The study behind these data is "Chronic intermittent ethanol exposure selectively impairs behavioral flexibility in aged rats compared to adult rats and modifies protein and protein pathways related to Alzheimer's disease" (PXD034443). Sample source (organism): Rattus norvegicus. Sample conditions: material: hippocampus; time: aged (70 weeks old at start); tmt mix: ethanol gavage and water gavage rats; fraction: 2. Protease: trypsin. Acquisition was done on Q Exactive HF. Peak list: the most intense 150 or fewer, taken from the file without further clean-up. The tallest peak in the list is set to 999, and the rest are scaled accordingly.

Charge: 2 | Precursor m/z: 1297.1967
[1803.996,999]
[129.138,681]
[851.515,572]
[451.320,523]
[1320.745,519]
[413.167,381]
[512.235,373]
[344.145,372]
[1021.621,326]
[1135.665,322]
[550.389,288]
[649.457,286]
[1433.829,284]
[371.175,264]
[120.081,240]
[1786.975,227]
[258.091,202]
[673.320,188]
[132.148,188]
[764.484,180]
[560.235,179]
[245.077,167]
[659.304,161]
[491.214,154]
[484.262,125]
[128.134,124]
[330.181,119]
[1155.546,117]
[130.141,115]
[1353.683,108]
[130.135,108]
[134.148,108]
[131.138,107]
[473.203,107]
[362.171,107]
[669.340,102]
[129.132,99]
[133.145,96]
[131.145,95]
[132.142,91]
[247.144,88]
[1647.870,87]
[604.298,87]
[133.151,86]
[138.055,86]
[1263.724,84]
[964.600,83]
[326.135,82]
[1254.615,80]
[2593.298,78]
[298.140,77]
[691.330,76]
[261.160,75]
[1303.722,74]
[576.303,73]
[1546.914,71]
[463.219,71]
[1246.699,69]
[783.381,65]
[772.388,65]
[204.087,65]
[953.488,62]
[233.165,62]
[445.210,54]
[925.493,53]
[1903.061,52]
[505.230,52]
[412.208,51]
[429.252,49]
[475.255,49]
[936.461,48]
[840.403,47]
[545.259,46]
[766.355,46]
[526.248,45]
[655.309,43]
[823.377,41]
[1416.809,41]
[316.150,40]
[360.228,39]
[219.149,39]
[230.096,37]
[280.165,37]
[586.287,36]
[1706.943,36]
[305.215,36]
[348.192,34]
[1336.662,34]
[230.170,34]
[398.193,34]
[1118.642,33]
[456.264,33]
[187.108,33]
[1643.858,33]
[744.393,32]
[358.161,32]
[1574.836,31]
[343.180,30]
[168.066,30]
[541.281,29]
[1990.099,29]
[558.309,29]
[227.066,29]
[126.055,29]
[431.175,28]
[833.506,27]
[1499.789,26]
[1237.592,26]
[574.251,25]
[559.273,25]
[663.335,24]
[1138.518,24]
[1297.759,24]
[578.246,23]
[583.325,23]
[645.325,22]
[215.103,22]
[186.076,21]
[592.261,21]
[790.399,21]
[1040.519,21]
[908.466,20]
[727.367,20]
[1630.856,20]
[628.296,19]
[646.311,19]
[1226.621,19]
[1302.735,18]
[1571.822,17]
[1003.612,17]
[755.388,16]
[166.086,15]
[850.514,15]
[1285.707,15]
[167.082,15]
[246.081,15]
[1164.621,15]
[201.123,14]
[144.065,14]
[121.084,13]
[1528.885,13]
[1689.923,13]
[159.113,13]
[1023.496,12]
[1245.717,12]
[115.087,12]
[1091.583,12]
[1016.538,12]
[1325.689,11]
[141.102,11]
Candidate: EDVFLSVPC(cam)ILGQNGISDVVK(tmtpro) 0.99
Modifications: carbamidomethylation on C9 and a TMTpro tag on K21; Elemental formula: C109[13C]7H190N26[15N]2O36S; Calculated mass: 2592.3794 Da; Precursor error: -0.2 ppm; Cleavages seen: 19 of 20; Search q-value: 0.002; Precursor neutral mass: 2592.379 Da
Annotated peaks: 120.081 -> imm(F), 121.084 -> imm(F) isotope, 128.134 -> tag reporter, 129.132 -> tag reporter, 129.138 -> tag reporter, 130.135 -> tag reporter, 130.141 -> tag reporter, 131.138 -> tag reporter, 131.145 -> tag reporter, 132.142 -> tag reporter, 132.148 -> tag reporter, 133.145 -> tag reporter, 133.151 -> tag reporter, 134.148 -> tag reporter, 159.113 -> SV-CO internal, 187.108 -> SV internal, 201.123 -> LS internal, 215.103 -> DV internal, 219.149 -> VF-CO internal, 227.066 -> b2-H2O, 230.096 -> PC(cam)-CO internal, 233.165 -> FL-CO internal, 245.077 -> b2, 246.081 -> b2 isotope, 247.144 -> VF internal, 258.091 -> PC(cam) internal, 261.160 -> FL internal, 305.215 -> intact tag, 316.150 -> a3, 326.135 -> b3-H2O, 330.181 -> FLS-H2O internal, 344.145 -> b3, 348.192 -> FLS internal, 360.228 -> VFL internal, 362.171 -> DVF internal, 371.175 -> PC(cam)I internal, 451.320 -> y1, 463.219 -> a4, 473.203 -> b4-H2O, 475.255 -> DVFL internal, 484.262 -> PC(cam)IL internal, 491.214 -> b4, 541.281 -> PC(cam)ILG internal, 550.389 -> y2, 576.303 -> a5, 586.287 -> b5-H2O, 604.298 -> b5, 649.457 -> y3, 663.335 -> a6, 669.340 -> PC(cam)ILGQ internal, 673.320 -> b6-H2O, 691.330 -> b6, 764.484 -> y4, 772.388 -> b7-H2O, 790.399 -> b7, 833.506 -> y5-H2O, 851.515 -> y5, 964.600 -> y6, 1003.612 -> y7-H2O, 1021.621 -> y7, 1118.642 -> y8-NH3, 1135.665 -> y8, 1245.717 -> y9-H2O, 1246.699 -> y9-NH3, 1263.724 -> y9, 1302.735 -> y10-H2O, 1303.722 -> y10-NH3, 1320.745 -> y10, 1416.809 -> y11-NH3, 1433.829 -> y11, 1546.914 -> y12, 1689.923 -> y13-NH3, 1706.943 -> y13, 1786.975 -> y14-NH3, 1803.996 -> y14, 1903.061 -> y15, 1990.099 -> y16